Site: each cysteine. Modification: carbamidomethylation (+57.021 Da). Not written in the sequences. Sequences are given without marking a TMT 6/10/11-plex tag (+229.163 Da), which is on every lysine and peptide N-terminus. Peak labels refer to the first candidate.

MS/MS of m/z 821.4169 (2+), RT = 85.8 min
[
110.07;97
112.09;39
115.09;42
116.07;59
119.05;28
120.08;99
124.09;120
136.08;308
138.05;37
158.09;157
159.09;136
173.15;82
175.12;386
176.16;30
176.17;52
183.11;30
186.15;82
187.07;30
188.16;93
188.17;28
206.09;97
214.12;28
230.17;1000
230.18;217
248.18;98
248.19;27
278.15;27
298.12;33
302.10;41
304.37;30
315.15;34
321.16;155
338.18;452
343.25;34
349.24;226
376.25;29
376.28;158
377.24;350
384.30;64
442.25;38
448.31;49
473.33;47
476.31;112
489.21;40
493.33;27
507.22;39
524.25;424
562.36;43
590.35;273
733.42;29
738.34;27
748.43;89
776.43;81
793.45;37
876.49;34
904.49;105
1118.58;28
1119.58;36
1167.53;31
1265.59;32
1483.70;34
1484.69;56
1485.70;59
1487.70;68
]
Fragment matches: 175.12 [y1+], 338.18 [y2+], 524.25 [y4+], 738.34 [y6+], 1265.59 [y10+], 377.24 [b1+], 476.31 [b2+], 590.35 [b3+], 776.43 [b4+], 904.49 [b5+], 1118.58 [b7+], 158.09 [y1-NH3+], 321.16 [y2-NH3+], 507.22 [y4-NH3+], 349.24 [a1+], 448.31 [a2+], 562.36 [a3+], 748.43 [a4+], 876.49 [a5+], 187.07 [internal-GE], 214.12 [internal-VN], 302.10 [internal-DGE], 315.15 [internal-WQ], 112.09 [immonium R-NH3], 120.08 [immonium F], 136.08 [immonium Y], 159.09 [immonium W], 230.17 [cleaved tag], 1119.58 [b7+ iso1]
What it could be: {"FVNWQVDGEYR": "confident"}
Mods: only the fixed ones
Share of listed intensity explained: 70%
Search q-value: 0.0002
Species: Homo sapiens
Observed mass: 1640.819 Da

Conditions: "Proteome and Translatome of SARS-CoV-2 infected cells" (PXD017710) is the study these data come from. Taxon: Homo sapiens. Experimental condition: run type: fraction series; material: cells; fraction: 4. enzyme=trypsin. MS/MS on Q Exactive HF, fragmentation by HCD.